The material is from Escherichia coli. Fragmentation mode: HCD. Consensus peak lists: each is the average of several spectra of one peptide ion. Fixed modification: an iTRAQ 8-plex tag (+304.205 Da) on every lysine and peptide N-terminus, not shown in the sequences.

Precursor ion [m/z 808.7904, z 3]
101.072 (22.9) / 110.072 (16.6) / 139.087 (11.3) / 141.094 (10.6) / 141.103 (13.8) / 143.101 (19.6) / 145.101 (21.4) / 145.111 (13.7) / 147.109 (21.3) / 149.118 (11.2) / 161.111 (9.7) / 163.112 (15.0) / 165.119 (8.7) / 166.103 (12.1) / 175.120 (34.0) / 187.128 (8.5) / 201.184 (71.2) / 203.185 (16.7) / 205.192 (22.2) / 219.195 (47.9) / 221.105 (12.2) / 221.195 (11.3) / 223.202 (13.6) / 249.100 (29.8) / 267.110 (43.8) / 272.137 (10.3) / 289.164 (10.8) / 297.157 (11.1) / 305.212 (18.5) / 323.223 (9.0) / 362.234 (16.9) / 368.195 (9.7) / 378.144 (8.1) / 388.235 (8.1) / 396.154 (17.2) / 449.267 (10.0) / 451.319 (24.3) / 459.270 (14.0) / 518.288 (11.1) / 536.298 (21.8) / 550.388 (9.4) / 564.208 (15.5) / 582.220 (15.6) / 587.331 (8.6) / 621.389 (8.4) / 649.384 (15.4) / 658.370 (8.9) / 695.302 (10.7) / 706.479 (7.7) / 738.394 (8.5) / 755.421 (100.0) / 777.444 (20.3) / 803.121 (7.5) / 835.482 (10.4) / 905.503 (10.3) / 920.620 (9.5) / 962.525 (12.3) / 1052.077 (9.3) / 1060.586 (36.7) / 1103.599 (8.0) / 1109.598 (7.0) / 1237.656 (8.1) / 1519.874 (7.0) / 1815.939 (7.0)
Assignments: 101.07: Q immonium, 175.12: y1, 272.14: y2-NH3, 289.16: y2, 297.16: internal PAQ, 305.21: intact tag, 362.23: b1, 368.20: internal PAQA, 388.24: y3, 449.27: b2, 459.27: y4, 518.29: b3-H2O, 536.30: b3, 587.33: y5, 621.39: a4, 649.38: b4, 658.37: y6, 738.39: y7-NH3, 755.42: y7, 777.44: b5, 803.12: prec-NH3^3, 835.48: b10^2, 905.50: b6, 962.53: b7, 1109.60: b8, 1237.66: b9, 1519.87: y11
Rank 1: GSSLQQGFQKPAQAVNR (high, 99%)
PTMs: only the fixed ones
Calculated monoisotopic mass: 2423.3495 Da
Cleavages seen: 16 of 16
Source protein: Translation initiation factor IF-2 (infB, P0A705)
Position in protein: 292-308